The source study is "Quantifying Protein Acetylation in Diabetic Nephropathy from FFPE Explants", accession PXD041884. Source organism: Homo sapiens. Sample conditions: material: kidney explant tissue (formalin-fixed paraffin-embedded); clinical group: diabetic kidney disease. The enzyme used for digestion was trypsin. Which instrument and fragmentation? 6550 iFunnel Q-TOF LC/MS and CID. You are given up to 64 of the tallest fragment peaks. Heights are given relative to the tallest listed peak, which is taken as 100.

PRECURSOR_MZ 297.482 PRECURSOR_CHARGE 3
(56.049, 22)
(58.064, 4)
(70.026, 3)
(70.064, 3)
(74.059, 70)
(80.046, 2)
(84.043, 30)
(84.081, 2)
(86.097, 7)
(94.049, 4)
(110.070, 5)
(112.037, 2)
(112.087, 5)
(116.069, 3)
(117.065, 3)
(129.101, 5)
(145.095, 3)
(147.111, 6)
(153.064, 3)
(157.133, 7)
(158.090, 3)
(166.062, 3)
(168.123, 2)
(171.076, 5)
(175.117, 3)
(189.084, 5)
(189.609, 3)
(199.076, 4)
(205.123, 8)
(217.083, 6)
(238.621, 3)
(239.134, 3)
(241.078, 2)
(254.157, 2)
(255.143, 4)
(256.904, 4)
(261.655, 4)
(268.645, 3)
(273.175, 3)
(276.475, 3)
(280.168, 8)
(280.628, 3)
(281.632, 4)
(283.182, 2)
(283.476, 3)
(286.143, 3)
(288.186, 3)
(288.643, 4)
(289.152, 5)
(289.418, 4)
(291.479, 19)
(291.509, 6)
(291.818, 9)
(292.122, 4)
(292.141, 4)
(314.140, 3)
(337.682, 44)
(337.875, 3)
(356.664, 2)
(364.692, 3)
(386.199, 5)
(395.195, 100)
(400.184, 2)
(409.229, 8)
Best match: TDDRVER - 80%
Fragment annotation: 395.195 -> y6++ | 74.059 -> a1 | 337.682 -> y5++ | 84.043 -> Imm-E-H2O | 291.479 -> precursor-H2O+++ | 280.168 -> y4++ | 217.083 -> b2 | 386.199 -> y3-NH3 | 189.084 -> a2 | 112.087 -> Imm-R-NH3 | 175.117 -> y1 | 158.090 -> y1-NH3